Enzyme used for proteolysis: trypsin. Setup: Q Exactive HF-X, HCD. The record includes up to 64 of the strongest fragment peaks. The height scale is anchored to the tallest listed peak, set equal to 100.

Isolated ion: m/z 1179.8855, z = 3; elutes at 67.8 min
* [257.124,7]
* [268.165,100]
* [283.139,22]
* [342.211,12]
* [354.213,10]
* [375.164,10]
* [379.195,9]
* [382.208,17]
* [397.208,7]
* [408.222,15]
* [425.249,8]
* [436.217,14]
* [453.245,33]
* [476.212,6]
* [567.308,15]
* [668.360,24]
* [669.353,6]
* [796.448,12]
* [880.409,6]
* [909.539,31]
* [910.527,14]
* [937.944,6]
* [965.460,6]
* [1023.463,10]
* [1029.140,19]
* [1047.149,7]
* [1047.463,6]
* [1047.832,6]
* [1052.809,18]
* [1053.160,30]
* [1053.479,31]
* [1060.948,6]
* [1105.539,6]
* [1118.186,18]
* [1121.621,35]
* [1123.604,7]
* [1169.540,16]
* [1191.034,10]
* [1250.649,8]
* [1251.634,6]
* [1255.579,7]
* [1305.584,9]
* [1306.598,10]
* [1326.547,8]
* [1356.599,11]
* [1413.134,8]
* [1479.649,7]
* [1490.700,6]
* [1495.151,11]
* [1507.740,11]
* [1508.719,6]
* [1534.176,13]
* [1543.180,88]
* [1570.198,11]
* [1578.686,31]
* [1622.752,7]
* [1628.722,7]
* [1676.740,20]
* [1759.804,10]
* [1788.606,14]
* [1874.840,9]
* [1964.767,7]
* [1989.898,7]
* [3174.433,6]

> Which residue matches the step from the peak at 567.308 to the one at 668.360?
Observed difference: 101.052. Matching residue: threonine (T). Residue mass: 101.048.

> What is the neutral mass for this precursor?
It is 3536.635 Da, since (m/z − 1.00728) × 3 gives that value.

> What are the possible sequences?
GQPVAPYNTTQFLMDDHDQEEPDLKTGLYSK
Chance of being right: 0.99
Alternative assignments: none

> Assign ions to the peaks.
m/z 268.165: PVA internal
m/z 283.139: b3
m/z 354.213: a4
m/z 375.164: PYN internal
m/z 379.195: y3-18
m/z 382.208: b4
m/z 397.208: y3
m/z 425.249: a5
m/z 436.217: b5-17
m/z 453.245: b5
m/z 476.212: PYNT internal
m/z 567.308: y5
m/z 668.360: y6
m/z 796.448: y7
m/z 880.409: y15(2+)
m/z 909.539: y8
m/z 937.944: y16(2+)
m/z 1118.186: y29(3+)
m/z 1121.621: y10
m/z 1191.034: y20(2+)
m/z 1250.649: y11
m/z 1305.584: y22(2+)
m/z 1413.134: y24(2+)
m/z 1490.700: y13-17
m/z 1507.740: y13
m/z 1534.176: y26-18(2+)
m/z 1543.180: y26(2+)
m/z 1570.198: y27-17(2+)
m/z 1578.686: y27(2+)
m/z 1622.752: y14
m/z 1759.804: y15
m/z 1874.840: y16
m/z 1989.898: y17